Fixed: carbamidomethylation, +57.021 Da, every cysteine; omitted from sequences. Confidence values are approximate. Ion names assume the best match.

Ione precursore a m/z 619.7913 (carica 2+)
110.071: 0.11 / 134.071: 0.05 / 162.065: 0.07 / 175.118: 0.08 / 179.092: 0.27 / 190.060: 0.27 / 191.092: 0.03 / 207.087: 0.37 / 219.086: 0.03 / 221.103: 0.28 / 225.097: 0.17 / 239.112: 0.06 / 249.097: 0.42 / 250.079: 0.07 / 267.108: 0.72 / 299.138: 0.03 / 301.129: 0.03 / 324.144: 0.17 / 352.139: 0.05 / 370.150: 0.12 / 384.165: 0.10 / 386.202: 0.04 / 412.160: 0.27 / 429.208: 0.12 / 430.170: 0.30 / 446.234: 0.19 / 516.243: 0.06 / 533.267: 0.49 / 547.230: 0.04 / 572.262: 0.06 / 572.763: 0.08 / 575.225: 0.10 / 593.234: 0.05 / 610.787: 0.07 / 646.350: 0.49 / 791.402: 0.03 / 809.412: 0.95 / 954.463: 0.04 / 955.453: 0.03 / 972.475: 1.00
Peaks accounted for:
  175.118 y1 +R
  446.234 y4 +PSS
  533.267 y5 +S
  646.350 y6 +I
  809.412 y7 +Y
  972.475 y8 +Y
  267.108 b2 +(+42.01)-SH
  430.170 b3 +Y
  593.234 b4 +Y
  429.208 y4-17
  516.243 y5-17
  791.402 y7-18
  954.463 y8-18
  955.453 y8-17
  249.097 b2-18
  412.160 b3-18
  575.225 b4-18
  239.112 a2
  610.787 p-18^2+
  301.129 int. HY
  110.071 H immonium
Peptide: (+42.01)-SHYYISPSSR - 0.99
Modifications: acetylation on the N-terminus
Formula: C55H79N15O18
Calculated monoisotopic mass: 1237.5728 Da
Share of listed intensity explained: 71%

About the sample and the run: The material is from Homo sapiens. Proteins were cut into peptides with trypsin. Fragmentation method: HCD.